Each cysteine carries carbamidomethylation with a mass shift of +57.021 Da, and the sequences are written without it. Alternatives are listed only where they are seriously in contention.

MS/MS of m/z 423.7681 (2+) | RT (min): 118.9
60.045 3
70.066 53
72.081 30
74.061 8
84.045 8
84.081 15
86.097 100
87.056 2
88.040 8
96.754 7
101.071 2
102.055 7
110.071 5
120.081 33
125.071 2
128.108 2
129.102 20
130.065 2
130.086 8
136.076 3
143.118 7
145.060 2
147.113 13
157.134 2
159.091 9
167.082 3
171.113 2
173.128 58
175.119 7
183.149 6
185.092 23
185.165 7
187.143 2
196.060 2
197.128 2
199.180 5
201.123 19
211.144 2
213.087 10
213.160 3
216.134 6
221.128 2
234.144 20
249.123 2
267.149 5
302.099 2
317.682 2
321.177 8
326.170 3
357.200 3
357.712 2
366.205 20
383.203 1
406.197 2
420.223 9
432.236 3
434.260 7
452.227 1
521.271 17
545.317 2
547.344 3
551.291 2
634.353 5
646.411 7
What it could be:
1. SIVLISSK - confident, 99%
Chemical formula: C38H71N9O12; Share of listed intensity explained: 51%; Backbone bonds with an ion: 6 of 7; From protein: enoyl-CoA hydratase (TRIADDRAFT_58079, B3S2M5); Protein positions: 57-64; Measured neutral mass: 845.522 Da; Order not shown by the fragments: S1-I2
Ions assigned:
a1 60.045
immonium V 72.081
immonium K-NH3 84.081
immonium L/I 86.097
y1-H2O 129.102
y1-NH3 130.086
y1 147.113
a2 173.128
IV-CO internal 185.165
b2 201.123
IV internal 213.160
y2-H2O 216.134
y2 234.144
y3 321.177
y4 434.260
y5 547.344
y6 646.411
Likely interfering peptide: DPLTWSK [z=2] - b2 213.087, b3 326.170, y3 420.223, y4 521.271, y5 634.353

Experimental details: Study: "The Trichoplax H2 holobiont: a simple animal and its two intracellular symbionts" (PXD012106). The sample under study is from Trichoplax sp. H2. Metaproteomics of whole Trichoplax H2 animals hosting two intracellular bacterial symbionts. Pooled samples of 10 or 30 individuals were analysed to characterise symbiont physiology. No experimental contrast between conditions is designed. Sample details: material: whole animals. Protein cleavage by trypsin. Recorded with HCD fragmentation (instrument: Q Exactive).